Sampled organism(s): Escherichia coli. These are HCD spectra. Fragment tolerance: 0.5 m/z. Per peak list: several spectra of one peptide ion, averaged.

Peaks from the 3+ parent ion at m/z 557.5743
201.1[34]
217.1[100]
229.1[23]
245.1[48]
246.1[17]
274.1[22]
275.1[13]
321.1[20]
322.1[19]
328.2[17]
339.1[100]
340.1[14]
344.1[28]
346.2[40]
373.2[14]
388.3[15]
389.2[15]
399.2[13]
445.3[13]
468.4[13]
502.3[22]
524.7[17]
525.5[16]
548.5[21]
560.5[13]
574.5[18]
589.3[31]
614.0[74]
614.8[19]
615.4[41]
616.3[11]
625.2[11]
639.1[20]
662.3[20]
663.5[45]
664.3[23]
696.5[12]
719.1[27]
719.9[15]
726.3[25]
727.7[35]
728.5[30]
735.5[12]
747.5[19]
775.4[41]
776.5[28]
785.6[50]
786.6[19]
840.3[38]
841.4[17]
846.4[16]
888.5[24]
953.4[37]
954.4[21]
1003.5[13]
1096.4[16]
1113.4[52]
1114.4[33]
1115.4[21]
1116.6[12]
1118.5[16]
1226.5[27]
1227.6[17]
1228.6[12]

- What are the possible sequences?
  TDEVLC[+57.0215]LNHHIC[+57.0215]C[+57.0215] (confidence 0.99)

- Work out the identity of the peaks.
  339.1 -> y2, 589.3 -> y4, 726.3 -> y5, 840.3 -> y6, 953.4 -> y7, 1113.4 -> y8, 1226.5 -> y9, 614.0 -> y9++, 663.5 -> y10++, 727.7 -> y11++, 785.6 -> y12++, 217.1 -> b2, 346.2 -> b3, 445.3 -> b4, 321.1 -> y2-H2O, 1096.4 -> y8-NH3, 328.2 -> b3-H2O, 841.4 -> y6 isotope, 954.4 -> y7 isotope, 1114.4 -> y8 isotope, 1227.6 -> y9 isotope

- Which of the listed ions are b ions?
  b2, b3 and b4.

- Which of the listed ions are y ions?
  y2, y4, y5, y6, y7, y8, y9, y10, y11 and y12.